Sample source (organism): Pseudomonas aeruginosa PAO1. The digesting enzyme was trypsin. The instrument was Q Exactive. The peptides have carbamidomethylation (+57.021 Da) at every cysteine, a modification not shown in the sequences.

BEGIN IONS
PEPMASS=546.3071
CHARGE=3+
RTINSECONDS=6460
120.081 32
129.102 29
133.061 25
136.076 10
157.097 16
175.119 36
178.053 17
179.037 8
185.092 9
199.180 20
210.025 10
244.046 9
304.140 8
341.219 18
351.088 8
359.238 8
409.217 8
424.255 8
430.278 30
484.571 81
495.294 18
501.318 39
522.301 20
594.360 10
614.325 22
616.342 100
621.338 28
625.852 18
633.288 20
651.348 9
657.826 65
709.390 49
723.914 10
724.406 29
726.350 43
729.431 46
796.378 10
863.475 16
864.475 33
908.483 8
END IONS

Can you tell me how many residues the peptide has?
Residues: 17.

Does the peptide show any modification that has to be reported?
No modifications to list.

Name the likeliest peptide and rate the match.
  APAAALVDAQIDAAALR (prob. 99%)

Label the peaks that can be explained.
m/z 616.342: y6
m/z 709.390: b8
m/z 729.431: y7
m/z 501.318: y5
m/z 175.119: y1
m/z 430.278: y4
m/z 495.294: b6
m/z 594.360: b7
m/z 359.238: y3
m/z 908.483: b10
m/z 424.255: internal PAAAL

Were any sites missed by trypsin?
No, none.